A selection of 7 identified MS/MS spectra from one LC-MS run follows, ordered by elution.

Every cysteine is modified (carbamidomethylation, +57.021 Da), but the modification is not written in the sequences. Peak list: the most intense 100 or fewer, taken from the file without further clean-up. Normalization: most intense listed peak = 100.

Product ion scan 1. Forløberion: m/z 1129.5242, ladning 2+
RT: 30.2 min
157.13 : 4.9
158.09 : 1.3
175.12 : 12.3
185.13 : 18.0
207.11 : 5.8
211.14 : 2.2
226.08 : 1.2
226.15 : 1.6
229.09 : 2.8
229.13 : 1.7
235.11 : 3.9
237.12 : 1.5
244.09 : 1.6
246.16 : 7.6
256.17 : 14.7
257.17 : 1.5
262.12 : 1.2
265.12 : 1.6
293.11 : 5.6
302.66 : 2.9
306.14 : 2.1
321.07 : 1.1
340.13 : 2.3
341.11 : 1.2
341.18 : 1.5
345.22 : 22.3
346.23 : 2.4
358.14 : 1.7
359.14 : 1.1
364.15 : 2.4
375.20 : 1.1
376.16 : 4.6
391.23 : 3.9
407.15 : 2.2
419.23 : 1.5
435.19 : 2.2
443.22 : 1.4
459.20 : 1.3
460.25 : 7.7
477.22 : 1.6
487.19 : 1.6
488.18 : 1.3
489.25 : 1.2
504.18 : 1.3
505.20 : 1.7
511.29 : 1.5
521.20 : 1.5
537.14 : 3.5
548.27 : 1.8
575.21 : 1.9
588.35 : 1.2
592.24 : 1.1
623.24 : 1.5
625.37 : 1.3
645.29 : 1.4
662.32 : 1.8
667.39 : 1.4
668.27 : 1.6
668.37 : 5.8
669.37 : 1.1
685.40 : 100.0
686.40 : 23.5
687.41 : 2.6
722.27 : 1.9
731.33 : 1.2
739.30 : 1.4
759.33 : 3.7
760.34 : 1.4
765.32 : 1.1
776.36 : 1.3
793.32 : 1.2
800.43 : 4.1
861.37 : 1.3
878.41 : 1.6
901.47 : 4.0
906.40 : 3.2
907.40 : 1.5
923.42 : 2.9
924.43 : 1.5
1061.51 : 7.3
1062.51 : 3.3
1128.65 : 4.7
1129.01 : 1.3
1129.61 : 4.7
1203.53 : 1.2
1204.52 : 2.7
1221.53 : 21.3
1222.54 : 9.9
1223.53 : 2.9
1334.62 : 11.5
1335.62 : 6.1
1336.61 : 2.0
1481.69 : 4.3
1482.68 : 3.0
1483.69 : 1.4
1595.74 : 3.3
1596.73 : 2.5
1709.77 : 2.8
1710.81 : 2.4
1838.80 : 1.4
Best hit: LAAYENNFICCTDPKDVAR as its M+1 isotope, 0.99
Intensity explained: 87%
Labelled peaks: 157.13: a2, 158.09: y1-17, 175.12: y1, 185.13: b2, 207.11: AY-28 internal, 226.08: EN-18 internal, 226.15: PK internal, 229.09: NN internal, 229.13: y2-17, 235.11: AY internal, 244.09: EN internal, 246.16: y2, 256.17: b3, 257.17: b3 isotope, 262.12: NF internal, 265.12: YE-28 internal, 293.11: YE internal, 306.14: AAY internal, 321.07: CC internal, 340.13: ENN-18 internal, 341.18: DPK internal, 345.22: y3, 346.23: y3 isotope, 358.14: ENN internal, 364.15: AYE internal, 375.20: NFI internal, 376.16: NNF internal, 391.23: a4, 407.15: YEN internal, 419.23: b4, 435.19: AAYE internal, 443.22: y4-17, 460.25: y4, 505.20: ENNF internal, 511.29: PKDVA internal, 521.20: YENN internal, 537.14: CCTD internal, 548.27: b5, 588.35: y5, 645.29: b6-17, 662.32: b6, 667.39: y6-18, 668.37: y6-17, 669.37: y6-17 isotope, 685.40: y6, 686.40: y6 isotope, 759.33: b7-17, 760.34: b7-17 isotope, 776.36: b7, 800.43: y7, 901.47: y8, 906.40: b8-17, 907.40: b8-17 isotope, 923.42: b8, 924.43: b8 isotope, 1061.51: y9, 1062.51: y9 isotope, 1129.01: parent^2+, 1203.53: y10-18, 1221.53: y10, 1222.54: y10 isotope, 1334.62: y11, 1335.62: y11 isotope, 1481.69: y12, 1595.74: y13, 1596.73: y13 isotope, 1709.77: y14, 1838.80: y15

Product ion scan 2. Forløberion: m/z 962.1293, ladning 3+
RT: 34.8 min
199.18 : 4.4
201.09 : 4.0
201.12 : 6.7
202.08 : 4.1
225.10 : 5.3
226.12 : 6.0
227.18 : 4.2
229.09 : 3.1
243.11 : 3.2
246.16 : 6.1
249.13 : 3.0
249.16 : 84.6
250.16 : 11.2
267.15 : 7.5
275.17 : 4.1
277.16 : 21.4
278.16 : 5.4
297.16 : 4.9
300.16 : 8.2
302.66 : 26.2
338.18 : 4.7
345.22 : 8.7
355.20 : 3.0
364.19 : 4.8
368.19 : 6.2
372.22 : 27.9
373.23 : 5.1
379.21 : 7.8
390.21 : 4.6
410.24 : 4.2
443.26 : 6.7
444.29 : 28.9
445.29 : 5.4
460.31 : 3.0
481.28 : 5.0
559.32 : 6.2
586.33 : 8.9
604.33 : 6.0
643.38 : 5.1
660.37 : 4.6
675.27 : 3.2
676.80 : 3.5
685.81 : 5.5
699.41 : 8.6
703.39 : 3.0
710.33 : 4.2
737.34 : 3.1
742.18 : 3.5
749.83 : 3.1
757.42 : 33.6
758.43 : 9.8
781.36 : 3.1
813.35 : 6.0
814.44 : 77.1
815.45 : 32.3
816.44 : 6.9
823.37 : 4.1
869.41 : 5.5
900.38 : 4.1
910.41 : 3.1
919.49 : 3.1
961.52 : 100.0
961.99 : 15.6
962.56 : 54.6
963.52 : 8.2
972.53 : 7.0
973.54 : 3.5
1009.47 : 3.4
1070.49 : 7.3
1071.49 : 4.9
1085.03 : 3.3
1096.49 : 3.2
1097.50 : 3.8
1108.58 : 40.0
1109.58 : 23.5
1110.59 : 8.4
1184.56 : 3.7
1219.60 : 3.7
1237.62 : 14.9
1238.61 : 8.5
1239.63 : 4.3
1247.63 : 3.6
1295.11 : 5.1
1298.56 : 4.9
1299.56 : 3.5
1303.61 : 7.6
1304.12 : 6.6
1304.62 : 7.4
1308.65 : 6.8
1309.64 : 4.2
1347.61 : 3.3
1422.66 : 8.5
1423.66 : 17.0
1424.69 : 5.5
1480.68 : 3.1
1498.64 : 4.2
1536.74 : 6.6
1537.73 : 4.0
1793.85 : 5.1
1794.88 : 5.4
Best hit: YLSGGSNSVSHSGLGGNAEFFGPTDVVAR as its M+2 isotope, 0.98
Intensity explained: 51%
Taxon: Echinococcus multilocularis
Labelled peaks: 201.09: AE internal, 201.12: LS internal, 202.08: SN internal, 225.10: SH internal, 229.09: GGN internal, 243.11: GNA internal, 246.16: y2, 249.16: a2, 250.16: a2 isotope, 277.16: b2, 278.16: b2 isotope, 345.22: y3, 364.19: b3, 379.21: y7^2+, 444.29: y4, 445.29: y4 isotope, 559.32: y5, 660.37: y6, 757.42: y7, 758.43: y7 isotope, 814.44: y8, 815.45: y8 isotope, 816.44: y8 2nd isotope, 823.37: b18^2+, 869.41: y27^3+, 1108.58: y10, 1109.58: y10 isotope, 1110.59: y10 2nd isotope, 1219.60: y11-18, 1237.62: y11, 1238.61: y11 isotope, 1295.11: y27-17^2+, 1303.61: y27^2+, 1304.12: y27^2+ isotope, 1304.62: y27^2+ 2nd isotope, 1308.65: y12, 1536.74: y15, 1537.73: y15 isotope

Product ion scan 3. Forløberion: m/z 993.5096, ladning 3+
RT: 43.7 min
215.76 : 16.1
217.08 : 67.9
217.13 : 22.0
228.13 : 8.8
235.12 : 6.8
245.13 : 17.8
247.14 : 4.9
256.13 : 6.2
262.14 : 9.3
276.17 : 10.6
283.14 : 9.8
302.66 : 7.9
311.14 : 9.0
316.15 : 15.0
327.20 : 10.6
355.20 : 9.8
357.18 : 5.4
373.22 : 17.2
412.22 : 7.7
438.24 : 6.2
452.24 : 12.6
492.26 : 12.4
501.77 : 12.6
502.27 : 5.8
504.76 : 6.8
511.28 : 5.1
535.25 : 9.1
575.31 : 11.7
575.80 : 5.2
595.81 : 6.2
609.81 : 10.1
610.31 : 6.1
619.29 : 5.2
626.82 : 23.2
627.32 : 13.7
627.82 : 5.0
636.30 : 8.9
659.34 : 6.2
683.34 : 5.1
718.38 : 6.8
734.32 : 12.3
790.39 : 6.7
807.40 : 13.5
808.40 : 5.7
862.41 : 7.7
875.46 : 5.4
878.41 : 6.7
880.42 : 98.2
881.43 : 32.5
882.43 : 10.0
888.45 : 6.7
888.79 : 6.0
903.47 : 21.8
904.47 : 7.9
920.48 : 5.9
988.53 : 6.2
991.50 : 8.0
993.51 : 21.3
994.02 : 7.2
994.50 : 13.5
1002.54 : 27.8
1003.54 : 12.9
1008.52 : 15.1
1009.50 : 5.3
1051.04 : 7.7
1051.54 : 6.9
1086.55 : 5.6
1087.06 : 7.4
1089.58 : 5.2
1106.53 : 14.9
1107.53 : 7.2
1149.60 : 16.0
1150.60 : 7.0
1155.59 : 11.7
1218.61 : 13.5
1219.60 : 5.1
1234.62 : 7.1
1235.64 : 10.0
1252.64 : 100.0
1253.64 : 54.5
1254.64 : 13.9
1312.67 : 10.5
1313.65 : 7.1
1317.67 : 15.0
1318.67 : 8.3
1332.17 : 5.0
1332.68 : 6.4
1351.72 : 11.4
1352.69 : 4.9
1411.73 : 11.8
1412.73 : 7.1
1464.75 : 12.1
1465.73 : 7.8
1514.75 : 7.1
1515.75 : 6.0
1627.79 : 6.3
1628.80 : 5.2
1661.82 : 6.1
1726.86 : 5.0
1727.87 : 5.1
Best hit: SEVPTGVHPSNIVFYVPFKPFTCLDK, 0.99
Intensity explained: 73%
Taxon: Echinococcus multilocularis
Labelled peaks: 217.08: b2, 217.13: PF-28 internal, 228.13: NI internal, 235.12: HP internal, 245.13: PF internal, 247.14: VF internal, 256.13: PTG internal, 262.14: y2, 276.17: FK internal, 283.14: FY-28 internal, 311.14: FY internal, 316.15: b3, 327.20: NIV internal, 355.20: VPTG internal, 373.22: PFK internal, 412.22: PSNI internal, 492.26: PTGVH internal, 504.76: y8^2+, 511.28: PSNIV internal, 535.25: y4, 609.81: b12^2+, 610.31: b12^2+ isotope, 619.29: PFTCL internal, 626.82: y10^2+, 627.32: y10^2+ isotope, 627.82: y10^2+ 2nd isotope, 636.30: y5, 659.34: b13^2+, 734.32: PFTCLD internal, 807.40: b8, 808.40: b8 isotope, 862.41: y7-18, 880.42: y7, 881.43: y7 isotope, 882.43: y7 2nd isotope, 903.47: b17-18^2+, 991.50: b10, 993.51: parent^3+, 1008.52: y8, 1086.55: y18^2+, 1087.06: y18^2+ isotope, 1089.58: b20-18^2+, 1155.59: y9, 1218.61: b12, 1234.62: y10-18, 1252.64: y10, 1253.64: y10 isotope, 1254.64: y10 2nd isotope, 1317.67: b13, 1318.67: b13 isotope, 1332.17: y23^2+, 1332.68: y23^2+ isotope, 1351.72: y11, 1464.75: b14, 1514.75: y12, 1515.75: y12 isotope, 1627.79: b15, 1628.80: b15 isotope, 1661.82: y13, 1726.86: b16, 1727.87: b16 isotope

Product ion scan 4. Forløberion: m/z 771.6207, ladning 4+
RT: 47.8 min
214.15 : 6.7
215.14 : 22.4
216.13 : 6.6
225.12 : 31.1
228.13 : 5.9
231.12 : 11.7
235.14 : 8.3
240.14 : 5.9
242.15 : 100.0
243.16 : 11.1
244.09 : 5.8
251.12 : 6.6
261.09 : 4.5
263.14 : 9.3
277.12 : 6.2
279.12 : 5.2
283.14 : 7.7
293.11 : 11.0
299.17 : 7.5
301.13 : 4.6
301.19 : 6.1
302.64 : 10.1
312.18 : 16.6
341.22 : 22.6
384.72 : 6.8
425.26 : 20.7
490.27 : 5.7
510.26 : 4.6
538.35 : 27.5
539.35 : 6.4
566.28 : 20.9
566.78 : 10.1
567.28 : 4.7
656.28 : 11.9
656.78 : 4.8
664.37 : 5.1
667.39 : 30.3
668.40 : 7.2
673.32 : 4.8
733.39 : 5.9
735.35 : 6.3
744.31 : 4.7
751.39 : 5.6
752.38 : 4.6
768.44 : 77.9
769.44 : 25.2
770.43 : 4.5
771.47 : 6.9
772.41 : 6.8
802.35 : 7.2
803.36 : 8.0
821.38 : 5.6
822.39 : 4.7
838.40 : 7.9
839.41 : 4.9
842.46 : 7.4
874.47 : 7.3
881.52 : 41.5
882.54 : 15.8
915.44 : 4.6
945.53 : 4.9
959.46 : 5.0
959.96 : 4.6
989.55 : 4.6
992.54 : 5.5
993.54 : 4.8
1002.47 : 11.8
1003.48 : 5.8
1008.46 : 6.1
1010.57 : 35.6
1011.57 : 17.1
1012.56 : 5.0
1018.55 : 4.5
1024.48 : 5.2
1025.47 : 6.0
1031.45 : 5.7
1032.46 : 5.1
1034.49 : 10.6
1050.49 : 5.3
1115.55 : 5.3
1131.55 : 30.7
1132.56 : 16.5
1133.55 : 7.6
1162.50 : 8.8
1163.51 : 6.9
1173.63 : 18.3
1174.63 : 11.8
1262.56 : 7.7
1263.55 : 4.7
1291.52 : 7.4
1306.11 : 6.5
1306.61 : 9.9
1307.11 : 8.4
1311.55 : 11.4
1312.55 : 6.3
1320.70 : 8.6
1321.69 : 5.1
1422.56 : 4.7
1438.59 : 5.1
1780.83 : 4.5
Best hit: LQVMSSLNEYHAEMEFYEITEILHR as its M+1 isotope, 0.90; alternatively LQVMSSLN[+0.9840]EYHAEMEFYEITEILHR, 0.10
Intensity explained: 56%
Taxon: Echinococcus multilocularis
Labelled peaks for the first candidate: 214.15: a2, 215.14: IT internal, 225.12: b2-17, 228.13: QV internal, 231.12: VM internal, 242.15: b2, 243.16: b2 isotope, 244.09: NE internal, 261.09: EM internal, 277.12: EF internal, 293.11: EY internal, 301.13: YH internal, 312.18: y2, 341.22: b3, 384.72: y6^2+, 425.26: y3, 538.35: y4, 539.35: y4 isotope, 667.39: y5, 768.44: y6, 769.44: y6 isotope, 881.52: y7, 959.46: y15^2+, 959.96: y15^2+ isotope, 1010.57: y8, 1011.57: y8 isotope, 1173.63: y9, 1174.63: y9 isotope, 1306.11: y21^2+, 1306.61: y21^2+ isotope, 1307.11: y21^2+ 2nd isotope, 1320.70: y10, 1321.69: y10 isotope

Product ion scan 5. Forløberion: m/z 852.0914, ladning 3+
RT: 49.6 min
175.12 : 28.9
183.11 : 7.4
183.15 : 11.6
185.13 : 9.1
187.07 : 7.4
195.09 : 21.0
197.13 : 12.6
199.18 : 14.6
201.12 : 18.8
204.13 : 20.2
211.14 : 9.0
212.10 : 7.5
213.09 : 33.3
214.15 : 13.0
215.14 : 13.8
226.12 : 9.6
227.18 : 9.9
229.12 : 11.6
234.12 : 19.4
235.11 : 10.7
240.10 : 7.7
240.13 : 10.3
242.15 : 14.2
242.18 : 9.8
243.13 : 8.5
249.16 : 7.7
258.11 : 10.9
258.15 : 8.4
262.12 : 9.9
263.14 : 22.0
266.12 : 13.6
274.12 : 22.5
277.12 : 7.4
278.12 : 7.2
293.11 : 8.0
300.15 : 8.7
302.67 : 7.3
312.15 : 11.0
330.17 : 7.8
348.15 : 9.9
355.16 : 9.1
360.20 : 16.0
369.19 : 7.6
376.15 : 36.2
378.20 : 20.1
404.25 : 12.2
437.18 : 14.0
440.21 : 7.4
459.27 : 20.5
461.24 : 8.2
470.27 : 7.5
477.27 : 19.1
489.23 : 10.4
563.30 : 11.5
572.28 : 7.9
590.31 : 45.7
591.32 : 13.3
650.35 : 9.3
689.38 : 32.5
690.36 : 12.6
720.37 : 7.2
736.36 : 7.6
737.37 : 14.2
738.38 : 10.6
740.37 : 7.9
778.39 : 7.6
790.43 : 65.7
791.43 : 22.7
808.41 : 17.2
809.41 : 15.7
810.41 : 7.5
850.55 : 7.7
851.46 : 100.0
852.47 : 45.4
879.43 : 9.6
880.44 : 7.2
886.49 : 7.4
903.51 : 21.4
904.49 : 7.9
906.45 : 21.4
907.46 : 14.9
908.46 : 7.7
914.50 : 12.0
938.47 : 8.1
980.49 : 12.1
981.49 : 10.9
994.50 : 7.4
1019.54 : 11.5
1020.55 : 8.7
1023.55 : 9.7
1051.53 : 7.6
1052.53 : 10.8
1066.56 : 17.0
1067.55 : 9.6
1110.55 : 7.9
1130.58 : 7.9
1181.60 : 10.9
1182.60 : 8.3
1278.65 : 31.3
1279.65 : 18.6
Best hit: LSELGAFADEELPDYITVMVANR as its M+1 isotope, 0.99
Intensity explained: 33%
Taxon: Echinococcus multilocularis
Labelled peaks: 175.12: y1, 183.11: b2-18, 201.12: b2, 242.15: LGA internal, 300.15: ELG internal, 312.15: b3-18, 360.20: y3, 376.15: PDY internal, 378.20: YIT internal, 459.27: y4, 477.27: YITV internal, 489.23: LPDY internal, 590.31: y5, 591.32: y5 isotope, 689.38: y6, 790.43: y7, 791.43: y7 isotope, 886.49: y8-17, 903.51: y8, 1181.60: y10, 1182.60: y10 isotope, 1278.65: y11, 1279.65: y11 isotope

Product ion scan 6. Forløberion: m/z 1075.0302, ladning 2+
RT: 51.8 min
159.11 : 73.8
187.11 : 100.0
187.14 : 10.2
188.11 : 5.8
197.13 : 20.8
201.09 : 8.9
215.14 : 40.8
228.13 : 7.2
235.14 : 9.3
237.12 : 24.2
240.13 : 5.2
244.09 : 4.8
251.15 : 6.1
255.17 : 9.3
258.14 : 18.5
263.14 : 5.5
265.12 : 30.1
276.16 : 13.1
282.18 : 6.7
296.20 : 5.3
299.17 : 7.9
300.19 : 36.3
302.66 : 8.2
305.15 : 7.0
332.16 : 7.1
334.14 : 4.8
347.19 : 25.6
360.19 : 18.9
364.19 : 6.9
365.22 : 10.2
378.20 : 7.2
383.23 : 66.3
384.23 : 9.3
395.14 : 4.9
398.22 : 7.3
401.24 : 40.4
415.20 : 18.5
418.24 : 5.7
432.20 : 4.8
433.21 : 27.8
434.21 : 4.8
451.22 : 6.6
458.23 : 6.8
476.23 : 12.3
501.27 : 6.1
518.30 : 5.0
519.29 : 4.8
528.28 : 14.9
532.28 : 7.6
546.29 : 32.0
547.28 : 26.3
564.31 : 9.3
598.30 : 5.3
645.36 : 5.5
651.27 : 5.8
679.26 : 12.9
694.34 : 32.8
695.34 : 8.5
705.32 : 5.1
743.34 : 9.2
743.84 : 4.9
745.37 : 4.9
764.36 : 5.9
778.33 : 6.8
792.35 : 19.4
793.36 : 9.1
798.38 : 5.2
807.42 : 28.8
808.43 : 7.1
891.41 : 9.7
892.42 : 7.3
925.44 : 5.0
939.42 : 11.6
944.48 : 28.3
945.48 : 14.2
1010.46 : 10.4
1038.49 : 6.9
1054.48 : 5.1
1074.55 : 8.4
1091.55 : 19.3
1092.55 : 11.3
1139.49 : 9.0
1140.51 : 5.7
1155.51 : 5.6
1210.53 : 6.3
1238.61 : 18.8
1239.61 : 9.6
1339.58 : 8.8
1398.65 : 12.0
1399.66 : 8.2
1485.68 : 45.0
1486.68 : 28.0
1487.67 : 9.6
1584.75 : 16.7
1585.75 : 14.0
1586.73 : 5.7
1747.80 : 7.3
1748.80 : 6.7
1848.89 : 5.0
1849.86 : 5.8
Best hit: SVITYVSCFFHLFAEAEK as its M+1 isotope, 0.99
Intensity explained: 72%
Taxon: Echinococcus multilocularis
Labelled peaks: 159.11: a2, 187.11: b2, 187.14: IT-28 internal, 188.11: b2 isotope, 197.13: IT-18 internal, 201.09: AE internal, 215.14: IT internal, 235.14: YV-28 internal, 237.12: TY-28 internal, 251.15: HL internal, 258.14: y2-18, 263.14: YV internal, 265.12: TY internal, 276.16: y2, 282.18: b3-18, 300.19: b3, 347.19: y3, 360.19: ITY-18 internal, 364.19: TYV internal, 378.20: ITY internal, 383.23: b4-18, 384.23: b4-18 isotope, 395.14: SCF internal, 398.22: FHL internal, 401.24: b4, 451.22: TYVS internal, 458.23: y4-18, 476.23: y4, 546.29: b5-18, 547.28: y5, 564.31: b5, 645.36: b6-18, 694.34: y6, 695.34: y6 isotope, 743.34: y12^2+, 743.84: y12^2+ isotope, 807.42: y7, 808.43: y7 isotope, 944.48: y8, 1091.55: y9, 1092.55: y9 isotope, 1238.61: y10, 1239.61: y10 isotope, 1398.65: y11, 1399.66: y11 isotope, 1485.68: y12, 1486.68: y12 isotope, 1584.75: y13, 1585.75: y13 isotope, 1747.80: y14, 1748.80: y14 isotope

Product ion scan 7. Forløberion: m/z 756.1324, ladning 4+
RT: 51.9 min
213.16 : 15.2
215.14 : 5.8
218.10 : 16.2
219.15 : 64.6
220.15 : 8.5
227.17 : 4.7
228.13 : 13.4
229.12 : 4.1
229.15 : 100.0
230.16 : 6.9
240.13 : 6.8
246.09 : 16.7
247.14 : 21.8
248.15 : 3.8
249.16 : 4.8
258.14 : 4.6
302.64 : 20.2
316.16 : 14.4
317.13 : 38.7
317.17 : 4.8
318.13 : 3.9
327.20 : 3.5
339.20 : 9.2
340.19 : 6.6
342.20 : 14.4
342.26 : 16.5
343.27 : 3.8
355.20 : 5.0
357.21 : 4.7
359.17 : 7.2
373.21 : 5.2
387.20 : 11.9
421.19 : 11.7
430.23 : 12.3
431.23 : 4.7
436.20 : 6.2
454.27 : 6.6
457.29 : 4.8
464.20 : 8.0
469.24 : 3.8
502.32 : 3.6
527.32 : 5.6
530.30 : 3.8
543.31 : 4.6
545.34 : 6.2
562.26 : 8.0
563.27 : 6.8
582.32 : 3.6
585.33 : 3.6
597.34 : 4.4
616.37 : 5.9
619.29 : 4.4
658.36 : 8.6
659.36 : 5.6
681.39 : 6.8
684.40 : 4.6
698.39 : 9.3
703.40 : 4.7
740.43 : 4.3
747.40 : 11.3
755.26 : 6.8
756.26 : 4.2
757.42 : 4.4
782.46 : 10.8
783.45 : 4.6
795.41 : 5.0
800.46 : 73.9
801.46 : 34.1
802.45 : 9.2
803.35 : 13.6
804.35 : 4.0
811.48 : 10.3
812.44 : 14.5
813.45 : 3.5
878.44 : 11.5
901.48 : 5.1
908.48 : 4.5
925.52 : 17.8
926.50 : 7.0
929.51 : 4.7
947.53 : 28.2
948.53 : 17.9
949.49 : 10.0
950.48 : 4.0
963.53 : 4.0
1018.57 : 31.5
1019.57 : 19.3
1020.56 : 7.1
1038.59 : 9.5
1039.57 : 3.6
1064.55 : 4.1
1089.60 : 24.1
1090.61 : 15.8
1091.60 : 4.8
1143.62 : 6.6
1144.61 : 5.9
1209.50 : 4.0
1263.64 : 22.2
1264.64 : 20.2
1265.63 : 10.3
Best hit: LVEIPDTEKTIECDMALLAMGFLGPEK as its M+1 isotope, 0.90
Intensity explained: 8%
Taxon: Echinococcus multilocularis
Labelled peaks: 213.16: b2, 258.14: y2-18, 342.20: b3, 355.20: y3-18, 373.21: y3, 430.23: y4, 431.23: y4 isotope, 543.31: y5, 747.40: y7, 878.44: y8

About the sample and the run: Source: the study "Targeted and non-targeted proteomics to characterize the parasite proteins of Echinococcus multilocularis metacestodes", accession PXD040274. The sample was prepared from Echinococcus multilocularis. Recorded for this sample: material: metacestode vesicle tissue; method: nanoLC C18, Q Exactive, data-dependent label-free. Digest: trypsin. The method of fragmentation was HCD.